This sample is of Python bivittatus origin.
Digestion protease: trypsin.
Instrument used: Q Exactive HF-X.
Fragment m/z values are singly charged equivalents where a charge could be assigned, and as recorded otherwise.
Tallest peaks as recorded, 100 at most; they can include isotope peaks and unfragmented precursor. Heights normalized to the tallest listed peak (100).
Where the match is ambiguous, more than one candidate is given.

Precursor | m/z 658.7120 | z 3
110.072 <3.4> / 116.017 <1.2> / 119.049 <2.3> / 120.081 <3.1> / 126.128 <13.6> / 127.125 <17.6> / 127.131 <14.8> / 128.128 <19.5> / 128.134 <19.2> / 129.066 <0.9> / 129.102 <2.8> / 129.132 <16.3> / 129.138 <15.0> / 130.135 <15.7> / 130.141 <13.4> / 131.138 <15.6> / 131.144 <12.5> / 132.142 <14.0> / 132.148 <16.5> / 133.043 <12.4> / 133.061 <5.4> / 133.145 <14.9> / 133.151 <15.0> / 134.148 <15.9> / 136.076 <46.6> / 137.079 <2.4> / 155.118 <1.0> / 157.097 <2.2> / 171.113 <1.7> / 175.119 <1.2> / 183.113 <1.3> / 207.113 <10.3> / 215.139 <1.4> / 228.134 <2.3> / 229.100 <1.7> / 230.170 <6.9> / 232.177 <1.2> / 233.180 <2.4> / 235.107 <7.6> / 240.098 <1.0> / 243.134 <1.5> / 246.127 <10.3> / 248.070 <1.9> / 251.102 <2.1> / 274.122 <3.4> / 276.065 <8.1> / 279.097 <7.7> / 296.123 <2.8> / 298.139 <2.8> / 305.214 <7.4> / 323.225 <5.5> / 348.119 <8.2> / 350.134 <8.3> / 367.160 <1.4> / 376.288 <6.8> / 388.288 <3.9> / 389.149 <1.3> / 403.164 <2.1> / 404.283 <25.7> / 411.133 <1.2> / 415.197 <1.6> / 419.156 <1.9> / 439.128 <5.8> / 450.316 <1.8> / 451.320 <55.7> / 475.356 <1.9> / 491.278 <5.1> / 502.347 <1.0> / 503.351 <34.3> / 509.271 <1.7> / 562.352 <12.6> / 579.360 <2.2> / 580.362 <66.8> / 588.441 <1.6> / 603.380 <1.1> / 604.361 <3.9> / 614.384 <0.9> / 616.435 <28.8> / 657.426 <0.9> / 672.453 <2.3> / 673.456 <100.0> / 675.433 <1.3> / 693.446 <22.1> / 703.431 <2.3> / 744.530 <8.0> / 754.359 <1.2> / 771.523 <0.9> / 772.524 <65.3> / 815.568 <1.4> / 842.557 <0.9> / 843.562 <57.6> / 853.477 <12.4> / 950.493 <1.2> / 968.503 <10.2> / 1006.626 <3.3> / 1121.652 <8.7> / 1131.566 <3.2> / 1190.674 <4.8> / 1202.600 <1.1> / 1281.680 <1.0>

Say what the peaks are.
451.320,y1
580.362,y2
693.446,y3
853.477,y4
968.503,y5
1131.566,y6
1202.600,y7
404.283,b1
503.351,b2
616.435,b3
673.456,b4
772.524,b5
843.562,b6
1006.626,b7
1121.652,b8
1281.680,b9
562.352,y2-H2O
675.433,y3-H2O
950.493,y5-H2O
376.288,a1
475.356,a2
588.441,a3
744.530,a5
815.568,a6
129.102,int. GV-CO
157.097,int. GV
171.113,int. IG
207.113,int. AY-CO
215.139,int. LE-CO
228.134,int. GVA
235.107,int. AY
243.134,int. LE
246.127,int. C(cam)L-CO
248.070,int. DC(cam)-CO
251.102,int. YD-CO
274.122,int. C(cam)L
276.065,int. DC(cam)
279.097,int. YD
350.134,int. AYD
389.149,int. DC(cam)L
403.164,int. C(cam)LE
439.128,int. YDC(cam)
133.043,imm. C(cam)
136.076,imm. Y
305.214,tag ion
126.128,reporter ion
127.125,reporter ion
127.131,reporter ion
128.128,reporter ion
128.134,reporter ion
129.132,reporter ion
129.138,reporter ion
130.135,reporter ion
130.141,reporter ion
131.138,reporter ion
131.144,reporter ion
132.142,reporter ion
132.148,reporter ion
133.145,reporter ion
133.151,reporter ion
134.148,reporter ion
137.079,imm. Y iso1

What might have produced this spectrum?
(tmtpro)-VVIGVAYDC(cam)LEK(tmtpro) - 99%

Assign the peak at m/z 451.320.
m/z 451.320 is y1: the last residue (K), charge 1+.

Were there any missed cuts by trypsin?
It has none.